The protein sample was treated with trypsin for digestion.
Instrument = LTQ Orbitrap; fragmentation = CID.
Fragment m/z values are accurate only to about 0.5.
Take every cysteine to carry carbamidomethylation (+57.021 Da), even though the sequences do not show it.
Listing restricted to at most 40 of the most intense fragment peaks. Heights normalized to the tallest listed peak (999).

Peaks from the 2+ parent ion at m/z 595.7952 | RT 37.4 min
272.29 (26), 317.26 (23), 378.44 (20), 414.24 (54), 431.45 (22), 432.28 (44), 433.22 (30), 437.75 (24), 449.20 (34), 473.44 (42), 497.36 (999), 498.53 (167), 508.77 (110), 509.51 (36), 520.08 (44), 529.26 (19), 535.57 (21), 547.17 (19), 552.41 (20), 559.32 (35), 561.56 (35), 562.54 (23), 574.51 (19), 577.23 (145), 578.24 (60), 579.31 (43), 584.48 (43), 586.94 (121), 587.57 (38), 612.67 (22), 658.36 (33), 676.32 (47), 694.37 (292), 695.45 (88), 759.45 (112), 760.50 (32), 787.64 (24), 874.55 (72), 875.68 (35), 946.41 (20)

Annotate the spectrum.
[(272.29, "y2 +PR"), (497.36, "y4 +PK"), (759.45, "y6 +FD"), (874.55, "y7 +D"), (473.44, "y8²⁺ +A"), (552.41, "y10²⁺ +SA"), (317.26, "b4"), (432.28, "b5 +D"), (579.31, "b6 +F"), (694.37, "b7 +D"), (414.24, "b5-H2O"), (676.32, "b7-H2O"), (508.77, "y9²⁺ or b10²⁺"), (586.94, "prec-H2O²⁺"), (498.53, "y4+i"), (695.45, "b7+i"), (760.50, "y6+i"), (875.68, "y7+i")]

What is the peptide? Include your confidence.
SSAADFDPKPR 99%

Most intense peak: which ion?
m/z 497.36: y4, the last 4 residues (PKPR), charge 1+.